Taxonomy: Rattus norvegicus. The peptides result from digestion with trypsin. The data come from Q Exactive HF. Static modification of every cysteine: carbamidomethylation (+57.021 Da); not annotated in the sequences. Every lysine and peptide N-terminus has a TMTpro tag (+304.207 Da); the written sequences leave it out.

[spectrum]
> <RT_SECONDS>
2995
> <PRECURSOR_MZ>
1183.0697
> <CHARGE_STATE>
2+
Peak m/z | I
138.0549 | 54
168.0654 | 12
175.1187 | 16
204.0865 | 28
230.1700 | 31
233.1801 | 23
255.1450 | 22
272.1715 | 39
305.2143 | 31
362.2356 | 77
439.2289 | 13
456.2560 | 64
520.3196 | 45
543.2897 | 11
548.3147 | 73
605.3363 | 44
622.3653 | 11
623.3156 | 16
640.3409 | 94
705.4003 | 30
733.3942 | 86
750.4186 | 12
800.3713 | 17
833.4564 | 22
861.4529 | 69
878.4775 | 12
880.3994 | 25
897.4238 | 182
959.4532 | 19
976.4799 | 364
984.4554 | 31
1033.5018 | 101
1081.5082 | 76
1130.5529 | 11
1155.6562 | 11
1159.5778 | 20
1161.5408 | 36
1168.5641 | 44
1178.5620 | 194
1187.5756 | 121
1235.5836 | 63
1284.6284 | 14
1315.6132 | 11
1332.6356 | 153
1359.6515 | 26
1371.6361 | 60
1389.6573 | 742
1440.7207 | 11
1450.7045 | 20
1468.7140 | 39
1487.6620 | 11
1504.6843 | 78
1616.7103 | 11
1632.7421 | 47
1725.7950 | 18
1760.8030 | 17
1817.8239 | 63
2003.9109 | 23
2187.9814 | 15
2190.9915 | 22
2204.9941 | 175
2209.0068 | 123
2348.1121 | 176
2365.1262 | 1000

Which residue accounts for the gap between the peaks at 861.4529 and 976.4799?
For a gap of 115.0270, the match is aspartate (D), with residue mass 115.0269.

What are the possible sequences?
GWGQQDGPGPPSPCPSPSPR - 99%

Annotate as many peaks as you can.
2365.13 -> parent+, 1389.66 -> y14+, 976.48 -> b6+, 1178.56 -> y11+, 897.42 -> y8+, 1332.64 -> y13+, 1187.58 -> b9+, 1033.50 -> b7+, 640.34 -> y6+, 733.39 -> b4+, 1504.68 -> y15+, 362.24 -> b1+, 1081.51 -> y10+, 548.31 -> b2+, 861.45 -> b5+, 456.26 -> y4+, 1817.82 -> y18+, 1235.58 -> y12+, 1371.64 -> y14-H2O+, 1632.74 -> y16+, 520.32 -> a2+, 605.34 -> b3+, 272.17 -> y2+, 1468.71 -> b12+, 1161.54 -> y11-NH3+, 984.46 -> y9+, 305.21 -> cleaved tag, 705.40 -> a4+, 880.40 -> y8-NH3+, 2003.91 -> y19+, 833.46 -> a5+, 255.15 -> y2-NH3+, 1450.70 -> b12-H2O+, 1159.58 -> a9+, 959.45 -> b6-NH3+, 1725.80 -> b14+, 1760.80 -> y17+, 800.37 -> y7+, 623.32 -> y6-NH3+, 175.12 -> y1+, 1284.63 -> b10+, 439.23 -> y4-NH3+, 1440.72 -> a12+, 1315.61 -> y13-NH3+, 1130.55 -> b8+, 543.29 -> y5+, 1487.66 -> y15-NH3+

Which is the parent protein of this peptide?
Capping protein regulator and myosin 1 linker 2 (Carmil2, A0A8I6AF10), residues 1264 to 1283 (not unique: other genes encoding it, 1).

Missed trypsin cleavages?
No missed sites.

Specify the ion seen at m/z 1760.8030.
The m/z 1760.8030 peak is y17+, meaning the last 17 residues (QQDGPGPPSPCPSPSPR), charge 1+.